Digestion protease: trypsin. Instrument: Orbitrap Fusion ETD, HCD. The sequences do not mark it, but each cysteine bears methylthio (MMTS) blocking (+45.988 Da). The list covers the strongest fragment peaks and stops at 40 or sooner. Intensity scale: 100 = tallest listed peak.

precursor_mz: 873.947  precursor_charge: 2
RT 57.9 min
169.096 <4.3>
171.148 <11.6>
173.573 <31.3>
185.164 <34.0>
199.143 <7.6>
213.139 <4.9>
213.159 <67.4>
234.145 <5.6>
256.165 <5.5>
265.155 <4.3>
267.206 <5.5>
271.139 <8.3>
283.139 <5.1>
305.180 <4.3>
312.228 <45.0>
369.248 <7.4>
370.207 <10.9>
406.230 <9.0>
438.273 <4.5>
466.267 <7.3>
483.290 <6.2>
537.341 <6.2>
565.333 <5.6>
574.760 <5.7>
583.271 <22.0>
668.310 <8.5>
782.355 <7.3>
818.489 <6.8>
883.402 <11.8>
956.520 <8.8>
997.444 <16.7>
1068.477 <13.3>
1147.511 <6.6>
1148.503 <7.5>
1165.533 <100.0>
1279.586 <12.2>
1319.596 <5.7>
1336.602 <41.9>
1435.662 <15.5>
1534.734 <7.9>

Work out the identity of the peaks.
{"y2 +SK": 234.145, "y3 +A": 305.180, "y4 +T": 406.230, "y6 +CL": 668.310, "y7 +N": 782.355, "y8 +T": 883.402, "y9 +N": 997.444, "y10 +A": 1068.477, "y11 +P": 1165.533, "y11^2": 583.271, "y12 +N": 1279.586, "y13 +G": 1336.602, "y14 +V": 1435.662, "y15 +V": 1534.734, "b2 +VI": 213.159, "b3 +V": 312.228, "y11-H2O": 1147.511, "y11-NH3": 1148.503, "y11-NH3^2": 574.760, "b6-NH3": 565.333, "a2": 185.164, "internal PA": 169.096, "internal VV-CO": 171.148, "internal VV": 199.143, "internal VVG": 256.165, "internal VGN": 271.139, "internal NPA": 283.139, "internal IVVG": 369.248, "internal VVGN": 370.207}

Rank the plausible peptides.
  VIVVGNPANTNCLTASK	0.99

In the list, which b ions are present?
b2 and b3.

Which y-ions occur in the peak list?
y2, y3, y4, y6, y7, y8, y9, y10, y11, y12, y13, y14 and y15.

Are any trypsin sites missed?
None.

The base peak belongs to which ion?
m/z 1165.533 is y11: the last 11 residues (PANTNCLTASK), charge 1+.